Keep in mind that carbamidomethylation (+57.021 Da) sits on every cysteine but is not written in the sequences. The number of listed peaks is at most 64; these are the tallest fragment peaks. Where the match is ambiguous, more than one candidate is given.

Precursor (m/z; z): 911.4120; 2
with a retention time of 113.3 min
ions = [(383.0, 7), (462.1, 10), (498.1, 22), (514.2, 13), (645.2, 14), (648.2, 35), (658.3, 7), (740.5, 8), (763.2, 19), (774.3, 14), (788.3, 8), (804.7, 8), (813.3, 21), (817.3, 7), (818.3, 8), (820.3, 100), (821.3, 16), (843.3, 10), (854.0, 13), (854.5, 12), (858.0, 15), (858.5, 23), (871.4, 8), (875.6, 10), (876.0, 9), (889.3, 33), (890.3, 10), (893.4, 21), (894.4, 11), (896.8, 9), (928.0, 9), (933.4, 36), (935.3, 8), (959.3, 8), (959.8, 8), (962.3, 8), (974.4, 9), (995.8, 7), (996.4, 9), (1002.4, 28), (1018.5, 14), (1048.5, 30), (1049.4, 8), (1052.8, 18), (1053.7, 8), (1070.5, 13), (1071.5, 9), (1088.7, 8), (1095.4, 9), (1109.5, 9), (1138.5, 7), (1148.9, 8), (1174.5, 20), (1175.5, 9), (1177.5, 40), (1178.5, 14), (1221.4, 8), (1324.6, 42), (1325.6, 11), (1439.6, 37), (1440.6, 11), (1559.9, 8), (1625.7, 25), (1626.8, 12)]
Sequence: PVWDFEDIGDWWTR 0.99
Formula: C87H112N20O24 | Theoretical neutral mass: 1820.8158 Da | Precursor error: -3.5 ppm | Matched intensity: 64% | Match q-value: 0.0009 | Observed mass: 1820.809 Da
Assigned peaks: 820.3 is y6; 1324.6 is y10; 1177.5 is y9; 1439.6 is y11; 933.4 is y7; 648.2 is y4; 889.3 is b7; 1048.5 is y8; 1002.4 is b8; 1625.7 is y12; 498.1 is b4; 813.3 is y12^2; 1174.5 is b10; 763.2 is y5; 821.3 is y6 iso1; 645.2 is b5; 1178.5 is y9 iso1; 774.3 is b6; 854.0 is y13-18^2; 1626.8 is y12 iso1; 1440.6 is y11 iso1; 1325.6 is y10 iso1; 890.3 is b7 iso1; 462.1 is y3; 974.4 is a8; 1175.5 is b10 iso1; 1049.4 is y8 iso1; 383.0 is b3

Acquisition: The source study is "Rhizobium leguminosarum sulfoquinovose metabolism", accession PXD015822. Sample origin: Rhizobium cf. leguminosarum. The sample: material: whole cell lysate; treatment: sulfoquinovose. Cleavage enzyme: trypsin. The spectra come from LTQ Orbitrap Elite, and fragmentation was by CID. Fragment m/z values are accurate only to about 0.5.